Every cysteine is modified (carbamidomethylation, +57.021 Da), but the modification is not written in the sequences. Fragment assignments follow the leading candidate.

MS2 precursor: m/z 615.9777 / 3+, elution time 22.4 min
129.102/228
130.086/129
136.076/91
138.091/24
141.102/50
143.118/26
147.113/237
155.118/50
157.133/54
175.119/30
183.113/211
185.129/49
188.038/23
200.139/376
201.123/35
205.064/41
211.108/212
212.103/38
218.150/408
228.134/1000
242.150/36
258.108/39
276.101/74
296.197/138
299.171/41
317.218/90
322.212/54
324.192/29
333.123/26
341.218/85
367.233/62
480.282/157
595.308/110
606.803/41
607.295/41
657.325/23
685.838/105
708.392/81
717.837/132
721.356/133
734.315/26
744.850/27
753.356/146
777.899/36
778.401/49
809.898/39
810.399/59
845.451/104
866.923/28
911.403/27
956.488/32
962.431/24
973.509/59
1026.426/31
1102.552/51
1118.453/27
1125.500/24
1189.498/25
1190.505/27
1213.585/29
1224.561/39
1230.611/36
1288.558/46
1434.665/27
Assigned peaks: y1 +K at 147.113, y2 +A at 218.150, y3 +V at 317.218, y4 +Y at 480.282, y5 +D at 595.308, y6 +I at 708.392, y7 +H at 845.451, y8 +Q at 973.509, y9 +E at 1102.552, y10 +Q at 1230.611, y12 +GM(ox) at 1434.665, y12(2+) at 717.837, y13(2+) +A at 753.356, y14(2+) +I at 809.898, y15(2+) +N at 866.923, b2 +IN at 228.134, b3 +I at 341.218, y1-18 at 129.102, y1-17 at 130.086, y2-17 at 201.123, y8-17 at 956.488, y10-17 at 1213.585, y10-18(2+) at 606.803, y10-17(2+) at 607.295, y12-64(2+) at 685.838, y13-64(2+) at 721.356, y13-17(2+) at 744.850, y14-64(2+) at 777.899, b2-17 at 211.108, b3-17 at 324.192, a2 at 200.139, internal IA-28 at 157.133, internal IA at 185.129, internal GM(ox) at 205.064, internal IAG at 242.150, internal QE at 258.108, internal M(ox)Q at 276.101, internal NIA at 299.171, internal GM(ox)Q at 333.123, immonium Y at 136.076, y14-64(2+) iso1 at 778.401, y14(2+) iso1 at 810.399
What it could be:
- INIAGM(ox)QEQHIDYVAK 99%
Modified residues: oxidation on M6
Molecular formula: C80H128N22O26S
Precursor error: +1.2 ppm
Matched intensity: 82%
Cleavages seen: 14 of 15
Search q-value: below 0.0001
From protein: Amino acid biosynthesis aminotransferase (VSAL_II0789, B6ES58)
Location: 372-387
Taxon: Aliivibrio salmonicida
Precursor neutral mass: 1844.911 Da
Order not fixed by the main ion series: G5-M6

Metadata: The sample material stems from Aliivibrio salmonicida LFI1238. Sample conditions: strain: LFI1238; medium: minimal medium with 1% beta-chitin as sole carbon source; time: mid-exponential phase. Digestion: trypsin. For these measurements the instrument was Q Exactive and fragmentation was done by HCD.